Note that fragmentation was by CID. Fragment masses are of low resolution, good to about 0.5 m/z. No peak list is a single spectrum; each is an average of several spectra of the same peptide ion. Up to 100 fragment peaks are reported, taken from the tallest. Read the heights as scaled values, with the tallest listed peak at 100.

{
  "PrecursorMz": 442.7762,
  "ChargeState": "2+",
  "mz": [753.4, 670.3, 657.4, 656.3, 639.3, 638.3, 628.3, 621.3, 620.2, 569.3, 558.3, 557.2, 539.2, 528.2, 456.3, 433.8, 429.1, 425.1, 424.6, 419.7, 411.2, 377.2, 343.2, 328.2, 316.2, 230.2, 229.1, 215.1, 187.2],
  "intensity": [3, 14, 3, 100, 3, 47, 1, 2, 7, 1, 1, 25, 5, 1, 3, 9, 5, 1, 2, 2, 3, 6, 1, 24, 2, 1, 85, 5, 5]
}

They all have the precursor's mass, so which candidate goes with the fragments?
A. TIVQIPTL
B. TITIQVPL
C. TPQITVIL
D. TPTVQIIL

Answer: B

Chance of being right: 99%
Fragment assignments: y2 at 229.1, y3 at 328.2, y4 at 456.3, y6 at 670.3, b2 at 215.1, b4 at 429.1, b5 at 557.2, b6 at 656.3, b7 at 753.4, b4-H2O at 411.2, b5-H2O at 539.2, b6-H2O at 638.3, a2 at 187.2, precursor-H2O^2 at 433.8, b5 M+1 at 558.3, b6 M+1 at 657.4